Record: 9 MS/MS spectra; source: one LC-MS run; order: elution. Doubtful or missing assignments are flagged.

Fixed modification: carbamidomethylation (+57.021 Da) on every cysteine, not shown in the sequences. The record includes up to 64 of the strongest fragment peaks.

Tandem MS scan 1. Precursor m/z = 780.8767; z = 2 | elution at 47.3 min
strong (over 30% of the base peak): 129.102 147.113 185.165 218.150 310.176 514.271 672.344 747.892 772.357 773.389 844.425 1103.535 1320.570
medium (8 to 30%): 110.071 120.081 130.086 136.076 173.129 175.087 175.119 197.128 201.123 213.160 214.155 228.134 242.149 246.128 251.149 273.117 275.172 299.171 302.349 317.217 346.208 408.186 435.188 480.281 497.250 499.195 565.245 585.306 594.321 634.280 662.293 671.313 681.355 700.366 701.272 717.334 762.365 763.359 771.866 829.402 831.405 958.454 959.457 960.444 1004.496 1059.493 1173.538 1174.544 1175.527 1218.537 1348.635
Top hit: LSGQNTEEGYAVYK at M+2 [confident]
Theoretical neutral mass: 1557.7311 Da
Explained intensity: 25%
Assignments: 147.113: y1 +K, 310.176: y2 +Y, 480.281: y4 +AV, 700.366: y6 +GY, 829.402: y7 +E, 958.454: y8 +E, 1059.493: y9 +T, 1173.538: y10 +N, 201.123: b2 +LS, 129.102: y1-H2O, 130.086: y1-NH3, 173.129: a2, 136.076: immonium Y, 959.457: y8 isotope, 1174.544: y10 isotope

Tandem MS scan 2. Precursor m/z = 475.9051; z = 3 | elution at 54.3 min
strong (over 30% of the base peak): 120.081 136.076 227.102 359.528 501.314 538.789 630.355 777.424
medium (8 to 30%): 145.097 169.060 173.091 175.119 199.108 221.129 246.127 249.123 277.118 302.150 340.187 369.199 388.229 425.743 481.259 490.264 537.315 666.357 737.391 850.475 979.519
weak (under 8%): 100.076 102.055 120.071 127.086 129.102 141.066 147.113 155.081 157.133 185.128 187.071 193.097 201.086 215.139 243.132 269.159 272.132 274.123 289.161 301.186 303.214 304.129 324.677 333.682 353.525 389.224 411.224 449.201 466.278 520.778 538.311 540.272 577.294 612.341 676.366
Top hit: none found

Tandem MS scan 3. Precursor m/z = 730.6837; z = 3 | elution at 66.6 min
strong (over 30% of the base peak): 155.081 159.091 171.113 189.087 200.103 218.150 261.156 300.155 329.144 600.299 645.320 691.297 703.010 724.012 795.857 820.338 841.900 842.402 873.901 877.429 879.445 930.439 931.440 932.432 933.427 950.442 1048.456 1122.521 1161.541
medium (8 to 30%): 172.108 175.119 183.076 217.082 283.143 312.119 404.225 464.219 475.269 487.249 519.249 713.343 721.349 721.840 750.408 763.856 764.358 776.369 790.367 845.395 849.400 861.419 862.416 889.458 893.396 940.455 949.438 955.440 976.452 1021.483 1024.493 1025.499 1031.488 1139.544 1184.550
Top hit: QAELGVTM[Oxidation]SAYKDTSDAWAK at M+2 [confident]
Theoretical neutral mass: 2187.0154 Da
Explained intensity: 38%
Assignments: 218.150: y2 +AK, 404.225: y3 +W, 475.269: y4 +A, 893.396: y8, 1021.483: y9 +K, 1184.550: y10 +Y, 795.857: y14++, 845.395: y15++ +V, 873.901: y16++ +G, 930.439: y17++ +L, 200.103: b2 +QA, 329.144: b3 +E, 933.427: b9, 763.856: y14-CH4SO++, 841.900: y16-CH4SO++, 183.076: b2-NH3, 312.119: b3-NH3, 172.108: a2, 724.012: parent-H2O+++, 300.155: internal-ELG, 159.091: immonium W, 764.358: y14-CH4SO++ isotope, 842.402: y16-CH4SO++ isotope

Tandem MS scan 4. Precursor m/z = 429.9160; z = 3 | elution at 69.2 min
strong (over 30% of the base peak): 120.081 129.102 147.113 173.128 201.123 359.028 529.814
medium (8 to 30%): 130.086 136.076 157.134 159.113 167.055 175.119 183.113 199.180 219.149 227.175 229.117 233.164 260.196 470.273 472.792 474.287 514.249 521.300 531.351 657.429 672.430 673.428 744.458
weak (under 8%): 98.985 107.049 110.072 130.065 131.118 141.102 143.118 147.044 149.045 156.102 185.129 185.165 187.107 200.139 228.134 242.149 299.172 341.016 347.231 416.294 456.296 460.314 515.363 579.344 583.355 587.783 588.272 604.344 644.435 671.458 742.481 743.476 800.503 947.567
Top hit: DINGDKIALSLK at M+1 [confident]
Theoretical neutral mass: 1285.7242 Da
Explained intensity: 37%
Assignments: 147.113: y1 +K, 260.196: y2 +L, 347.231: y3 +S, 460.314: y4 +L, 531.351: y5 +A, 644.435: y6 +I, 472.792: y9++ +GDK, 529.814: y10++ +N, 229.117: b2 +DI, 129.102: y1-H2O, 130.086: y1-NH3, 521.300: y10-NH3++, 201.123: a2

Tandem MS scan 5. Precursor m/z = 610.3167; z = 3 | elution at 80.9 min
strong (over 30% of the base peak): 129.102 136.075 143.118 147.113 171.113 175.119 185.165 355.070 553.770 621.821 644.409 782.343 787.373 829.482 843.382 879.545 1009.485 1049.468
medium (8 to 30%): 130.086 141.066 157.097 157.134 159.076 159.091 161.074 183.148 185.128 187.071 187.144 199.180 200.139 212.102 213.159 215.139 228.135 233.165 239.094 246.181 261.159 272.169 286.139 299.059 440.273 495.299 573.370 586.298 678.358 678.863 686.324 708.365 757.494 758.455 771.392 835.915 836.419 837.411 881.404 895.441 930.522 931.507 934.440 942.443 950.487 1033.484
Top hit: GVEDAIAAANPDWSVRR at M+2 [leaning]
Assignments: 175.119: y1 +R, 586.298: y10++, 621.821: y11++ +A, 678.358: y12++ +I, 771.392: y14++ +DA, 835.915: y15++ +E, 157.097: b2 +GV, 286.139: b3 +E, 1009.485: b11, 129.102: a2, 159.091: immonium W, 678.863: y12++ isotope, 836.419: y15++ isotope

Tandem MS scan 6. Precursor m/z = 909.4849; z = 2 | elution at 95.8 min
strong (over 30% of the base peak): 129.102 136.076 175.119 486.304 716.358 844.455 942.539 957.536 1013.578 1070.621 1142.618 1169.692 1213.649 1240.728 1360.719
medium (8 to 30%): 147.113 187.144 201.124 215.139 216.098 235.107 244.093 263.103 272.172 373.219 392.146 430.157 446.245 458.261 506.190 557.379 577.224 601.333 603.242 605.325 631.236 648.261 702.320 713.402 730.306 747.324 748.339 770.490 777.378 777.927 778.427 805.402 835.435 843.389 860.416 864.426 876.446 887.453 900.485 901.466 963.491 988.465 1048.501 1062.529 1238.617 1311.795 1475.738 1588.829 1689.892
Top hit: FDENAAVIIKDDLTPR at M+1 [fairly confident]
Theoretical neutral mass: 1815.9367 Da
Explained intensity: 55%
Assignments: 175.119: y1 +R, 272.172: y2 +P, 373.219: y3 +T, 486.304: y4 +L, 601.333: y5 +D, 716.358: y6 +D, 844.455: y7 +K, 957.536: y8 +I, 1070.621: y9 +I, 1169.692: y10 +V, 1240.728: y11 +A, 713.402: y13++ +NA, 777.927: y14++ +E, 835.435: y15++ +D, 263.103: b2 +FD, 392.146: b3 +E, 506.190: b4 +N, 577.224: b5 +A, 648.261: b6 +A, 747.324: b7 +V, 860.416: b8 +I, 631.236: b6-NH3, 730.306: b7-NH3, 843.389: b8-NH3, 235.107: a2, 187.144: internal-LT-CO, 215.139: internal-LT, 216.098: internal-EN-CO, 244.093: internal-EN, 430.157: internal-DENA, 778.427: y14++ isotope

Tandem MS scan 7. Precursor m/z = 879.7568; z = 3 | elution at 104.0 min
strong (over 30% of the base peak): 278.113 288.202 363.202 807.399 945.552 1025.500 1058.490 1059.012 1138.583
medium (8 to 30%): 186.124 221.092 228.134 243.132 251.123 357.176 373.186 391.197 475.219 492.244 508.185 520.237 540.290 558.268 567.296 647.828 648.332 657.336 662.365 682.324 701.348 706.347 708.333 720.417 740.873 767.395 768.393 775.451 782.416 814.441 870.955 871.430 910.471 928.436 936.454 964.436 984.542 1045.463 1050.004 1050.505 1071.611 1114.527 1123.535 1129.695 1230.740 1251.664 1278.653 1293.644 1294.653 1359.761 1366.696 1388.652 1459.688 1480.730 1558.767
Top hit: YGGLEPFQNAVAGTGKFTDDCFIK at M+2 [tentative]; or YGGLEPFQN[Deamidated]AVAGTGKFTDDCFIK at M+1 [doubtful]; or YGGLEPFQ[Deamidated]NAVAGTGKFTDDCFIK at M+1 [doubtful]
A deamidated peptide is hard to tell from a heavier isotope of the unmodified one.
Assignments, assuming the first: 567.296: y4, 682.324: y5 +D, 1045.463: y8 +FTD, 1388.652: y12, 1459.688: y13 +A, 1558.767: y14 +V, 936.454: y17++ +QNA, 221.092: b2 +YG, 278.113: b3 +G, 391.197: b4 +L, 520.237: b5 +E, 1050.004: y19-NH3++, 1114.527: y20-NH3++, 373.186: b4-H2O, 363.202: a4, 492.244: a5, 1050.505: y19-NH3++ isotope

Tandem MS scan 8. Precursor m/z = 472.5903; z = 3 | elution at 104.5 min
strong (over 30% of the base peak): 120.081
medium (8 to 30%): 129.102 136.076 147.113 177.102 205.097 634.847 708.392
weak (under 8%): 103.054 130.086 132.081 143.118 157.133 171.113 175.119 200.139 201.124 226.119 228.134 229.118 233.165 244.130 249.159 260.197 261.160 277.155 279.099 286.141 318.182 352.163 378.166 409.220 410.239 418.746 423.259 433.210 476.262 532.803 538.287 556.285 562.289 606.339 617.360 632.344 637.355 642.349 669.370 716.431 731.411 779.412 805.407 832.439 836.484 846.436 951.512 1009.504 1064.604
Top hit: FGFLDKAE[Methyl]AYLK [fairly confident]
Theoretical neutral mass: 1414.7497 Da
Explained intensity: 84%
Assignments: 147.113: y1 +K, 260.197: y2 +L, 423.259: y3 +Y, 637.355: y5 +E[Methyl]A, 708.392: y6 +A, 836.484: y7 +K, 418.746: y7++, 951.512: y8 +D, 476.262: y8++, 1064.604: y9 +L, 532.803: y9++, 606.339: y10++ +F, 634.847: y11++ +G, 205.097: b2 +FG, 352.163: b3 +F, 779.412: b7, 129.102: y1-H2O, 130.086: y1-NH3, 410.239: y7-NH3++, 177.102: a2, 200.139: internal-KA, 201.124: internal-LD-CO, 229.118: internal-LD, 233.165: internal-FL-CO, 244.130: internal-DK, 249.159: internal-YL-CO, 261.160: internal-FL, 277.155: internal-YL, 286.141: internal-AE[Methyl]A, 318.182: internal-GFL, 378.166: internal-E[Methyl]AY, 433.210: internal-GFLD, 120.081: immonium F, 136.076: immonium Y

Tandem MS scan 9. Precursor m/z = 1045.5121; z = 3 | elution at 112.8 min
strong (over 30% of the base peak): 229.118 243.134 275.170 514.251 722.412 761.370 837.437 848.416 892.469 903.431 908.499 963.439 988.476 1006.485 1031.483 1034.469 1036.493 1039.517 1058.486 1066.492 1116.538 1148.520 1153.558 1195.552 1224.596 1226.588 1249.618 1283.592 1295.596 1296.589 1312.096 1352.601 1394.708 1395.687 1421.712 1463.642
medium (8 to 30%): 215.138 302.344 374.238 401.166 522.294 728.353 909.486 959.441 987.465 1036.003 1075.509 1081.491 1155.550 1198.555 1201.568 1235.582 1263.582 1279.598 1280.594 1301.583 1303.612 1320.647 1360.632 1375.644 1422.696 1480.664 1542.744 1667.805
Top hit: SVQEGGAVYNFTGPQGFGIANMADSLYAIR at M+1 [fairly confident]
Theoretical neutral mass: 3132.4975 Da
Explained intensity: 22%
Assignments: 522.294: y4, 722.412: y6 +SL, 837.437: y7 +D, 1039.517: y9 +MA, 1153.558: y10 +N, 1224.596: y11 +A, 1394.708: y13 +GI, 728.353: b8, 1320.647: y12-NH3, 903.431: y17-H2O++, 1279.598: y24-H2O++, 987.465: b10-H2O, 1235.582: b12-H2O, 988.476: b10-H2O isotope

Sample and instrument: The digestion used trypsin.